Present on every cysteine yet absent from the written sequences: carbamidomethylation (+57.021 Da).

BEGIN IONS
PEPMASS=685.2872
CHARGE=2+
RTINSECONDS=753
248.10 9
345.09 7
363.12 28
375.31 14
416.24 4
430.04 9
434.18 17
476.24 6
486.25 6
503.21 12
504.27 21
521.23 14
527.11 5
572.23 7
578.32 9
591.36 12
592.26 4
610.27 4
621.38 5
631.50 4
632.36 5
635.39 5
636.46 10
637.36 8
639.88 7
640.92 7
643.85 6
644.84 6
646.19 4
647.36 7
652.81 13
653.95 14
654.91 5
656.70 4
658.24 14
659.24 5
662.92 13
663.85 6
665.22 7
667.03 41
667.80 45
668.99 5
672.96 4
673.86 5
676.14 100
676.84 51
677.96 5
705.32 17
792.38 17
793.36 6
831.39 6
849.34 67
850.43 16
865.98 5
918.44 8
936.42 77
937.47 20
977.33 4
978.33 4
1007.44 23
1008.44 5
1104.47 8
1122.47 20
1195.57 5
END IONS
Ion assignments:
ion	m/z
b2	248.10
b3-H2O	345.09
b3	363.12
y3	375.31
b4	434.18
y4-H2O	486.25
b5-H2O	503.21
y4	504.27
b5	521.23
b6	578.32
y5	591.36
y5+i	592.26
b7	665.22
precursor-H2O^2	676.14
y6	705.32
y7	792.38
y7+i	793.36
y8-H2O	831.39
y8	849.34
y8+i	850.43
y9-H2O	918.44
y9	936.42
y9+i	937.47
b10-H2O	977.33
y10	1007.44
y10+i	1008.44
y11-H2O	1104.47
y11	1122.47
b12	1195.57
Suggested sequence: CSDASGSNSESLR
P(correct): 0.99
Share of listed intensity explained: 62% | Bond coverage: 10 of 12 | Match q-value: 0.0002 | Measured neutral mass: 1368.560 Da | Order taken from the database: C1-S2, S11-L12

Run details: Conditions of this sample: run type: standard; material: synthetic tryptic peptide pool. Which instrument and fragmentation? Orbitrap Fusion ETD and CID. The fragment scans are low resolution (about ±0.5 m/z). The sample consists of synthetic peptides.